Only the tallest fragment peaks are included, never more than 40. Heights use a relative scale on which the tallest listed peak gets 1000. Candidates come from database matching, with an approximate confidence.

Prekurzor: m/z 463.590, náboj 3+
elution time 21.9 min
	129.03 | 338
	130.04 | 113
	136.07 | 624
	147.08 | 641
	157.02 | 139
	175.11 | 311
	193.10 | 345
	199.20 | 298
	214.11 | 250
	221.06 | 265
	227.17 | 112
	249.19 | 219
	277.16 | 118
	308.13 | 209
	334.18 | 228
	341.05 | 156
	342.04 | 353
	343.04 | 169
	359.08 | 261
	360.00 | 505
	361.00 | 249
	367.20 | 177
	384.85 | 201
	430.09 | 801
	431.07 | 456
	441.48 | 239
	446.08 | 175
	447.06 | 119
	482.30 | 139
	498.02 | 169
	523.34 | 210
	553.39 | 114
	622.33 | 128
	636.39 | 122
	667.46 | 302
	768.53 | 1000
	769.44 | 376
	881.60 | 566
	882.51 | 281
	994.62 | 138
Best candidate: SSGYIITNAHVVK - 0.99
Modified residues: none
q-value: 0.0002
Order not shown by the fragments: G3-Y4, H10-V12
Fragment matches: 136.07 is imm. Y; 147.08 is y1+; 157.02 is b2-H2O+; 175.11 is b2+; 214.11 is b3-H2O+; 277.16 is y5++; 334.18 is y6++; 367.20 is a4+; 384.85 is y7++; 441.48 is y8++; 482.30 is y4+; 498.02 is y9++; 553.39 is y5+; 622.33 is b12++; 667.46 is y6+; 768.53 is y7+; 769.44 is y7+ M+1; 881.60 is y8+; 882.51 is y8+ M+1; 994.62 is y9+

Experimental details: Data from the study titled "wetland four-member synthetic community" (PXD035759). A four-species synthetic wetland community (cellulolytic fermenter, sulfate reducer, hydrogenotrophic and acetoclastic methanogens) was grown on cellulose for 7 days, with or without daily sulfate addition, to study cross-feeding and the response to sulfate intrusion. Conditions of this sample: organism: Ruminiclostridium cellulolyticum + Desulfovibrio vulgaris + Methanospirillum hungatei + Methanosaeta concilii; strain: H10 + Hildenborough + JF-1 + GP6; material: cells (quad-culture cell pellet); medium: modified VM medium with 10 g/L cellulose. Digestion: trypsin. The fragmentation method was HCD, and the measurements were made on LTQ Orbitrap Elite. MS2 resolution: low (0.5 m/z tolerance).